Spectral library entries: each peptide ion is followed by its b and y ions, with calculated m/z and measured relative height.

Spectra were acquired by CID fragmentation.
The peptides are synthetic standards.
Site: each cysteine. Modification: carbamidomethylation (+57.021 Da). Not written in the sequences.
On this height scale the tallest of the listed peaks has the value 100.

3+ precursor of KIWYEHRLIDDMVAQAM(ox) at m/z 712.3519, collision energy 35
237.090 9 y2+
242.186 1 b2+
296.168 1 b4++
365.149 4 y3+
428.266 1 b3+
429.219 1 b6++
436.186 6 y4+
507.269 1 b7++
535.254 2 y5+
563.811 1 b8++
591.329 3 b4+
620.353 4 b9++
639.813 1 y11++
666.295 2 y6+
677.867 6 b10++
720.372 2 b5+
735.380 5 b11++
781.322 1 y7+
800.901 9 b12++
850.435 47 b13++
854.395 1 y14++
857.430 1 b6+
885.953 43 b14++
896.349 2 y8+
947.435 3 y15++
949.983 100 b15++
985.501 100 b16++
1003.977 4 y16++
1009.433 1 y9+
1013.532 1 b7+
1126.616 1 b8+
1239.700 1 b9+
1278.618 1 y11+
1354.727 1 b10+
1415.677 1 y12+
1469.754 1 b11+

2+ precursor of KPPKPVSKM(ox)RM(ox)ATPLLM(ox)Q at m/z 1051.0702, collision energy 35
294.112 1 y2+
323.208 1 b3+
407.196 1 y3+
451.303 1 b4+
505.297 1 b9++
520.280 1 y4+
583.347 1 b10++
617.333 4 y5+
620.298 1 y10++
647.424 1 b6+
684.346 1 y11++
692.384 1 b12++
718.380 1 y6+
727.862 1 y12++
734.456 1 b7+
742.907 1 b13++
777.396 1 y13++
789.417 1 y7+
791.434 1 b14++
825.922 1 y14++
847.976 1 b15++
862.551 1 b8+
889.970 1 y15++
904.518 3 b16++
936.453 1 y8+
938.496 6 y16++
978.036 16 b17++
987.023 100 y17++
1092.554 1 y9+
1165.687 1 b10+
1239.589 1 y10+
1312.723 1 b11+
1367.684 1 y11+
1383.760 1 b12+
1454.716 1 y12+
1484.808 1 b13+
1650.838 3 y14+
1694.944 1 b15+
1778.932 1 y15+
1808.028 1 b16+
1875.985 1 y16+

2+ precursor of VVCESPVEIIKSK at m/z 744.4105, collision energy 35
234.145 4 y2+
359.175 7 b3+
359.229 7 y6++
362.240 9 y3+
457.289 3 y8++
475.324 9 y4+
488.217 4 b4+
565.327 4 y10++
575.249 4 b5+
588.408 8 y5+
627.842 4 b11++
645.342 100 y11++
671.358 5 b12++
672.302 6 b6+
694.876 20 y12++
717.451 17 y6+
771.371 2 b7+
816.519 5 y7+
900.413 4 b8+
913.572 33 y8+
1000.604 29 y9+
1013.497 9 b9+
1126.581 12 b10+
1129.646 16 y10+
1254.676 6 b11+
1289.677 14 y11+
1341.708 7 b12+
1388.745 1 y12+

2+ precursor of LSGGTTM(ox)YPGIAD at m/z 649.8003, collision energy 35
201.123 1 b2+
205.082 15 y2+
258.145 1 b3+
315.166 1 b4+
318.166 2 y3+
375.187 2 y4+
416.214 5 b5+
472.240 61 y5+
517.262 17 b6+
635.304 100 y6+
664.297 48 b7+
782.339 5 y7+
827.360 51 b8+
883.387 10 y8+
924.413 5 b9+
981.435 10 b10+
984.434 3 y9+
1041.456 4 y10+
1094.519 69 b11+
1098.477 4 y11+
1165.556 3 b12+
1185.509 1 y12+

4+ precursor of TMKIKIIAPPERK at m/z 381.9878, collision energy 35
147.113 7 y1+
152.111 10 y2++
177.108 1 y4+++
181.099 1 b3++
201.461 11 b5+++
209.459 1 y5+++
233.095 9 b2+
233.138 9 y6+++
239.156 1 b6+++
265.158 4 y4++
276.851 2 b7+++
300.530 3 b8+++
301.688 8 b5++
303.214 8 y2+
308.527 30 y8+++
313.685 92 y5++
349.203 71 y6++
351.226 8 y9+++
358.230 20 b6++
361.190 8 b3+
365.232 3 b10+++
388.920 5 y10+++
405.745 24 y7++
408.246 2 b11+++
414.772 9 b7++
431.619 100 y11+++
432.257 100 y3+
450.291 66 b8++
460.279 20 b12+++
462.287 16 y8++
474.274 13 b4+
475.299 73 y12+++
498.817 10 b9++
526.335 4 y9++
529.309 44 y4+
547.344 1 b10++
582.877 9 y10++
602.369 12 b5+
611.865 8 b11++
626.362 20 y5+
646.924 2 y11++
689.916 1 b12++
697.399 7 y6+
712.445 1 y12++
715.453 2 b6+
810.483 1 y7+
828.538 1 b7+
899.575 1 b8+
923.567 1 y8+

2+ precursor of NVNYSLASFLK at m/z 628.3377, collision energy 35
214.119 18 b2+
260.197 2 y2+
283.171 1 y5++
328.162 8 b3+
383.229 1 y7++
407.265 7 y3+
491.225 16 b4+
494.297 17 y4+
521.782 1 y9++
565.334 12 y5+
571.316 8 y10++
578.257 4 b5+
678.419 7 y6+
691.341 4 b6+
762.378 8 b7+
765.451 31 y7+
849.410 3 b8+
928.514 22 y8+
996.479 13 b9+
1042.557 100 y9+
1109.563 5 b10+